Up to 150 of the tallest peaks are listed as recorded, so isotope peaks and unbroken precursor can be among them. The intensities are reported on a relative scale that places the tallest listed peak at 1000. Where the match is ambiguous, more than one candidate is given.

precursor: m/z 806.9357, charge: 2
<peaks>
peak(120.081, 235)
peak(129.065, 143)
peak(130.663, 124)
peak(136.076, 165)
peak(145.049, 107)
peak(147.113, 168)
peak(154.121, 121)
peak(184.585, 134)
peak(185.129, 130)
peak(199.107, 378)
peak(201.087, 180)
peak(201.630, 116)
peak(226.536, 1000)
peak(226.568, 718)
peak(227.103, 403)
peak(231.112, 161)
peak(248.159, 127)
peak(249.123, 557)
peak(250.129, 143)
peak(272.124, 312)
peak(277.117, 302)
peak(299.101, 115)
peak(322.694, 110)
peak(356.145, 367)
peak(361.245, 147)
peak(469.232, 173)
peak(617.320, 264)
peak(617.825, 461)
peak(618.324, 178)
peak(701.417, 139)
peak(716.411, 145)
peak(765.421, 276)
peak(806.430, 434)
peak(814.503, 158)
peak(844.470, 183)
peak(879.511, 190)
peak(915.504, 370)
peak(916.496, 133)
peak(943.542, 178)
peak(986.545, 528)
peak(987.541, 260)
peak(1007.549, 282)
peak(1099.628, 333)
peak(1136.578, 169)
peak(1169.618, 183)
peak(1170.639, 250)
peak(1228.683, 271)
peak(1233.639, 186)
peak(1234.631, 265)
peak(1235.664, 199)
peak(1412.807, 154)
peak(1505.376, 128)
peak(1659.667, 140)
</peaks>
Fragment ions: y7 at 716.411 | y8 at 844.470 | y9 at 915.504 | y10 at 986.545 | y11 at 1099.628 | y12 at 1228.683 | y14 at 1412.807 | b2 at 201.087 | b3 at 272.124 | y10 13C at 987.541
Rank 1: AEALELAAQTLQGAAR (firm)
Modified residues: none; Calculated monoisotopic mass: 1611.8580 Da; Error: -0.7 ppm; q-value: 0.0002; Neutral mass: 1611.857 Da; Stretches of unproven order: A1-E2, T10-R16

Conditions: This one is from Fomitopsis pinicola. Protease for the digest: trypsin. Spectra were acquired on Orbitrap Exploris 480.